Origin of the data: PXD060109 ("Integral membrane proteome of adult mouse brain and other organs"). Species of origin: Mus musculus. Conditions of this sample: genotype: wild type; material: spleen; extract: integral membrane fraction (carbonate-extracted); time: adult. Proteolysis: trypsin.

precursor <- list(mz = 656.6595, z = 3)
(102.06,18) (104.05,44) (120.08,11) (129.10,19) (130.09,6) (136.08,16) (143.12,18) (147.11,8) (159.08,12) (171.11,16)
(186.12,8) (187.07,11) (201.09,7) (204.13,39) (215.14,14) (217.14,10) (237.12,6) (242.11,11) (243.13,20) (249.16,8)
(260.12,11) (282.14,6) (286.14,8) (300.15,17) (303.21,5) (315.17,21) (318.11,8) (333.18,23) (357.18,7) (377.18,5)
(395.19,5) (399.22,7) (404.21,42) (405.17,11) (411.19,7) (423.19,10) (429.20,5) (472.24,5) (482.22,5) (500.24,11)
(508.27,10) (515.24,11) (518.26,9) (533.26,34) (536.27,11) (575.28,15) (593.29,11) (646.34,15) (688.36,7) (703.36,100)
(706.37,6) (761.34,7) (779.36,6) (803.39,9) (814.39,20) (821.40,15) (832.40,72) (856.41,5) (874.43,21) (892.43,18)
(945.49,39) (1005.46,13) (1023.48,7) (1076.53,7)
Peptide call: TGTYIGIDAMLEGLEAEGK
Probability: 99%
PTMs: none; Explained intensity: 89%; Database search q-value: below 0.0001; Precursor neutral mass: 1966.957 Da; Order taken from the database: T1-G2
Fragment assignments: y7 (703.36) | y8 (832.40) | imm. M (104.05) | y4 (404.21) | y9 (945.49) | y2 (204.13) | y5 (533.26) | y3 (333.18) | y3-H2O (315.17) | b9-H2O (874.43) | int LE (243.13) | y8-H2O (814.39) | y1-H2O (129.10) | int IG-CO (143.12) | imm. E (102.06) | b9 (892.43) | int IDA (300.15) | int IG (171.11) | imm. Y (136.08) | b8 (821.40) | y6 (646.34) | b6-H2O (575.28) | int LE-CO (215.14) | b10-H2O (1005.46) | b2 (159.08) | y5-H2O (515.24) | b3-H2O (242.11) | b5 (536.27) | b3 (260.12) | int DA (187.07) | b6 (593.29) | a5 (508.27) | b4 (423.19) | b8-H2O (803.39) | b5-H2O (518.26) | y1 (147.11) | int GID (286.14) | y2-H2O (186.12) | int DAM (318.11) | b10 (1023.48) | int EA (201.09) | y10 (1076.53) | int GIDA (357.18) | b7-H2O (688.36) | int IGID (399.22) | b7 (706.37) | y1-NH3 (130.09) | a4 (395.19) | int EGLE (429.20)